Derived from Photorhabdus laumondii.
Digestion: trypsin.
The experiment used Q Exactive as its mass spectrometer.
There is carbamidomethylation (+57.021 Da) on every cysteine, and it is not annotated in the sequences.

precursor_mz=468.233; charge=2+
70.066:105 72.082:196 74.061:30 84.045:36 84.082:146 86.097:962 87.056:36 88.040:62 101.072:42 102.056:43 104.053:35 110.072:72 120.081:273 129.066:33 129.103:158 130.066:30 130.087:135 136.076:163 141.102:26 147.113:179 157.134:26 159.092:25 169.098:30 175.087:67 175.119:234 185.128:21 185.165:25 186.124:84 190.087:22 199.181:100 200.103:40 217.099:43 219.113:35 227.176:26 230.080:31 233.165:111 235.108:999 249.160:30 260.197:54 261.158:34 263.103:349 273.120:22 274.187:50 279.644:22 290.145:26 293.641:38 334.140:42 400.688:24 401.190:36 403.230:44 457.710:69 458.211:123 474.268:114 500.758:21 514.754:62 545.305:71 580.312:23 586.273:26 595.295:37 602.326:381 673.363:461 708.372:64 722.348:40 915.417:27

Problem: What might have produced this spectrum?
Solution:
1. DFAGAALDR: high

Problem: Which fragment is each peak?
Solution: {"imm L/I": 86.097, "a1+": 88.040, "int AG-CO": 101.072, "imm F": 120.081, "int AG": 129.066, "int AL-CO": 157.134, "y1+": 175.119, "int AL": 185.128, "int AGA": 200.103, "int FA": 219.113, "a2+": 235.108, "b2+": 263.103, "y2-NH3+": 273.120, "y2+": 290.145, "b3+": 334.140, "y3+": 403.230, "y4+": 474.268, "y5+": 545.305, "y6+": 602.326, "y7+": 673.363}

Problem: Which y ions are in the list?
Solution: y1, y2, y3, y4, y5, y6 and y7.